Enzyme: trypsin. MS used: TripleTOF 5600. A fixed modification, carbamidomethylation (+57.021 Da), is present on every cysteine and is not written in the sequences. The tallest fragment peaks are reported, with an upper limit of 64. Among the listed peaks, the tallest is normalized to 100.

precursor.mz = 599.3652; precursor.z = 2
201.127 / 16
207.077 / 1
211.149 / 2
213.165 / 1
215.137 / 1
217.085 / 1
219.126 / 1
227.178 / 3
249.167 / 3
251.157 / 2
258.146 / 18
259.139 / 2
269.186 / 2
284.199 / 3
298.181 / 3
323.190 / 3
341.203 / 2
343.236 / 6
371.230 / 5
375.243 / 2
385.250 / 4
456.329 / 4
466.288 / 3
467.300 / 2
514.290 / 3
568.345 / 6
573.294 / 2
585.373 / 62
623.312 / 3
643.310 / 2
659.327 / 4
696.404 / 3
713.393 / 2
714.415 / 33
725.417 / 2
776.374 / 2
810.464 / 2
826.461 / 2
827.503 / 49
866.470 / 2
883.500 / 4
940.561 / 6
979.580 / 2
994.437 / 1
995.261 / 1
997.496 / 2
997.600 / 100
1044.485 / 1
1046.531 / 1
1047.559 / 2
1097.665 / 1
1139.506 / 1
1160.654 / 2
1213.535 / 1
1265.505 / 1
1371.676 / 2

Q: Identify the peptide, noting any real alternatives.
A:
1. TVGLLEPLSLR - 99%

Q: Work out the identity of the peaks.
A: 997.600 -> y9; 585.373 -> y5; 827.503 -> y7; 714.415 -> y6; 258.146 -> b3; 201.127 -> b2; 343.236 -> a4; 568.345 -> y5-NH3; 371.230 -> b4; 284.199 -> internal-GLL; 227.178 -> internal-LL; 696.404 -> y6-H2O

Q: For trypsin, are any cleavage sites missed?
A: No site was missed.

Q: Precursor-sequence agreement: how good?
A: The calculated m/z is 599.3637, so the error is +2.5 ppm.

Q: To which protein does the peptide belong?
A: Collagen, type XII, alpha 1b (A0A8C7UMG7), residues 2096 to 2106; it is shared, with other genes numbering 8.

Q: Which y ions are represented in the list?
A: y5, y6, y7 and y9.